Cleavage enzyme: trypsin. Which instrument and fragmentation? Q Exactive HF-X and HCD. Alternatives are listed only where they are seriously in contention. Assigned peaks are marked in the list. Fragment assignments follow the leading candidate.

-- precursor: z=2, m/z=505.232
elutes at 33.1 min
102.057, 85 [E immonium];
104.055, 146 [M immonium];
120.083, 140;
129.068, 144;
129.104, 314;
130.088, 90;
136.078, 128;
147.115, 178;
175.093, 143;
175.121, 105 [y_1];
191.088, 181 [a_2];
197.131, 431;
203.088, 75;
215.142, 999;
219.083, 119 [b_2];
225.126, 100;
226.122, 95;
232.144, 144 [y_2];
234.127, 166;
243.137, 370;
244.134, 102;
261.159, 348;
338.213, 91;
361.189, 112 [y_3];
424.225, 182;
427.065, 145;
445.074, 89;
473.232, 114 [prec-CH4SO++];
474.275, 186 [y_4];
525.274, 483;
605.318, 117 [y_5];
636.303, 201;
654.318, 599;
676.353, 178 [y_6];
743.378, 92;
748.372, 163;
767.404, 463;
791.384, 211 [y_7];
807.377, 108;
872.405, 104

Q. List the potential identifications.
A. M[+15.9949]ADAMIEGR
ID confidence: very strong, 99%

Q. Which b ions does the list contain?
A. b2.

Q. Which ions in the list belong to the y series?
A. y1, y2, y3, y4, y5, y6 and y7.

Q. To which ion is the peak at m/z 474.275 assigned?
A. m/z 474.275 is y_4: the last 4 residues (IEGR), charge 1+.